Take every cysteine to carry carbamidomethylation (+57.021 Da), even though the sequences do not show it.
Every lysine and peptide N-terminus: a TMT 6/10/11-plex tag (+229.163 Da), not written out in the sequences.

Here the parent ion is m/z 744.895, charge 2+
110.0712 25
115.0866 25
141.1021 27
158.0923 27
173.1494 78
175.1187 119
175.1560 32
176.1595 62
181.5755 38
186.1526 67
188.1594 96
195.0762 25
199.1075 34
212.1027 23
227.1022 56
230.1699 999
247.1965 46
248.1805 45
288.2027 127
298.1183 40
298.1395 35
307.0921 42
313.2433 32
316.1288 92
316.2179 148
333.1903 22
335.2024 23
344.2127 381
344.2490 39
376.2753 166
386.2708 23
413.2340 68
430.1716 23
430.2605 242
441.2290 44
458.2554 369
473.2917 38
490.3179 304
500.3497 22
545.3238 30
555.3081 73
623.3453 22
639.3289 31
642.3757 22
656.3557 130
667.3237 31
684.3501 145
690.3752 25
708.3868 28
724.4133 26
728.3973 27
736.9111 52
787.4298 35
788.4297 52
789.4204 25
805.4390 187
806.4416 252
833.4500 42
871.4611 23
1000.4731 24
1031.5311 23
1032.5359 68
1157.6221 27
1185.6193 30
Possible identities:
  NNPEPW[+31.9898]NK, probability 90%
Modified residues: dioxidation on W6; Theoretical neutral mass: 1487.7774 Da; Matched intensity: 65%; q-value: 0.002; Taxon: Mus musculus; Measured neutral mass: 1487.775 Da; Order taken from the database: none
Annotated peaks:
- internal PE-CO, 199.1075
- internal NP, 212.1027
- internal PE, 227.1022
- whole tag, 230.1699
- internal PW[+31.9898], 316.1288
- a1, 316.2179
- b1, 344.2127
- y1, 376.2753
- internal PW[+31.9898]N, 430.1716
- a2, 430.2605
- b2-NH3, 441.2290
- b2, 458.2554
- y2-NH3, 473.2917
- y2, 490.3179
- b3, 555.3081
- a4, 656.3557
- b4-NH3, 667.3237
- b4, 684.3501
- y3-H2O, 690.3752
- y3, 708.3868
- y4-H2O, 787.4298
- y4, 805.4390
- y6, 1031.5311

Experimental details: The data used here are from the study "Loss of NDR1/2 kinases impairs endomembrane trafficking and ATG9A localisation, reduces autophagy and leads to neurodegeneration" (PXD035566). The sample comes from Mus musculus. Sample conditions: strain: C57BL/6J background; material: hippocampus; time: postnatal day 20; extract: total proteome (phospho-enrichment flow-through), high-pH reversed-phase fraction; tmt mix: 5 control and 5 Ndr1/2 double knockout hippocampi; fraction: high-pH fraction 4. The protease used was trypsin. Acquisition details: instrument Orbitrap Eclipse, fragmentation HCD.